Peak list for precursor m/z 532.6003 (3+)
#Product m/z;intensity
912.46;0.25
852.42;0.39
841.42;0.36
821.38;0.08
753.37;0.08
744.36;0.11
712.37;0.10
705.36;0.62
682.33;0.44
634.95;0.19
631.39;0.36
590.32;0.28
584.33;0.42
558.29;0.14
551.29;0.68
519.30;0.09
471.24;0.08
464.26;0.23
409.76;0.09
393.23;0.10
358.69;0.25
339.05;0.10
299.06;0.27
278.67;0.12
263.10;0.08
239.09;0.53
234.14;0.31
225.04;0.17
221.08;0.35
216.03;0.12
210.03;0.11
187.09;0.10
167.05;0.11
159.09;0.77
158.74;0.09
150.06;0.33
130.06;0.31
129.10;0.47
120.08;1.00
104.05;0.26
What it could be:
1. VKSQDWFDAWVSK (prob. 99%)
Elemental formula: C75H106N18O21; Theoretical neutral mass: 1594.7780 Da; Share of listed intensity explained: 38%; Species: Homo sapiens; Precursor neutral mass: 1594.779 Da
Peak labels: 120.08: F immonium; 129.10: y1-H2O; 159.09: W immonium; 234.14: y2; 519.30: y4; 558.29: b5; 590.32: y5; 705.36: y6; 744.36: b6; 852.42: y7

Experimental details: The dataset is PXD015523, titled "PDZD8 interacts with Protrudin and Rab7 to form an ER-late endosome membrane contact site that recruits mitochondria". The sample analysed here came from Homo sapiens. Sample details: strain: HCT116; material: cells; treatment: DSP crosslinking; extract: immunoprecipitation, on-bead tryptic digest. The enzyme used for digestion was trypsin. Instrument | Q Exactive Plus. Fragments with a clear isotope pattern were recalculated as singly charged ions.